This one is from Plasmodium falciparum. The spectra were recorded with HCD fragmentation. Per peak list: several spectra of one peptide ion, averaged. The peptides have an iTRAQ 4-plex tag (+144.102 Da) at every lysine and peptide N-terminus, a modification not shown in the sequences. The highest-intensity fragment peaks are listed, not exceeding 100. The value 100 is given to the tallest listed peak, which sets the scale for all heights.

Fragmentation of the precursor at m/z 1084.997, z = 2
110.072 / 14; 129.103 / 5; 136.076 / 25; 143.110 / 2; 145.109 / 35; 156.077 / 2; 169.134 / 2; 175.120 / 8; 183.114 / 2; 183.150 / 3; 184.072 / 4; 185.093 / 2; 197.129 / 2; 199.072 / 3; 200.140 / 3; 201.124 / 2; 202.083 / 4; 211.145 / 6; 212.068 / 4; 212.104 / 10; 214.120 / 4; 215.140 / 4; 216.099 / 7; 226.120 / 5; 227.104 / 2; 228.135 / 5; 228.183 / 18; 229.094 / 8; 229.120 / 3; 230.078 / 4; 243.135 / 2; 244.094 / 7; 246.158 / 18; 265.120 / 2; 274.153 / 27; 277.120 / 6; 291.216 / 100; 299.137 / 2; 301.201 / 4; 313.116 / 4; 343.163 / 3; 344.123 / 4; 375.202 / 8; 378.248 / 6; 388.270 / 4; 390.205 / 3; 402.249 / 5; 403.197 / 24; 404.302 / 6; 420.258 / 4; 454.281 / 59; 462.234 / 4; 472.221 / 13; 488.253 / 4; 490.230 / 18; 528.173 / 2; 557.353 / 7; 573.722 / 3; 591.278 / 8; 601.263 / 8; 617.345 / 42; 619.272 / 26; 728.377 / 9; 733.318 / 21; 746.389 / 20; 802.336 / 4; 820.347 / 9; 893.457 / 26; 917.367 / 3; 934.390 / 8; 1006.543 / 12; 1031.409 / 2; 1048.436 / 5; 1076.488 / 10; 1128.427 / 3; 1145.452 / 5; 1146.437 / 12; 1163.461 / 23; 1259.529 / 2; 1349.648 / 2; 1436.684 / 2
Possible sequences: {"EESENSNNDIFEYYK": "99%"}
Backbone bonds with an ion: 14 of 14; Order taken from the database: none
Fragment ions: 291.216 is y(1), 454.281 is y(2), 617.345 is y(3), 746.389 is y(4), 893.457 is y(5), 1006.543 is y(6), 1349.648 is y(9), 1436.684 is y(10), 274.153 is b(1), 403.197 is b(2), 490.230 is b(3), 619.272 is b(4), 733.318 is b(5), 820.347 is b(6), 934.390 is b(7), 1048.436 is b(8), 1163.461 is b(9), 728.377 is y(4)-H2O, 472.221 is b(3)-H2O, 601.263 is b(4)-H2O, 802.336 is b(6)-H2O, 917.367 is b(7)-NH3, 1031.409 is b(8)-NH3, 1145.452 is b(9)-H2O, 1146.437 is b(9)-NH3, 1259.529 is b(10)-NH3, 246.158 is a(1), 375.202 is a(2), 462.234 is a(3), 591.278 is a(4), 1076.488 is parent-NH3²⁺, 184.072 is int(NS-H2O), 201.124 is int(DI-CO), 202.083 is int(NS), 216.099 is int(EN-CO), 229.094 is int(NN), 229.120 is int(DI), 230.078 is int(ND), 244.094 is int(EN), 277.120 is int(FE), 343.163 is int(NDI), 344.123 is int(NND), 390.205 is int(IFE), 136.076 is imm Y, 145.109 is whole tag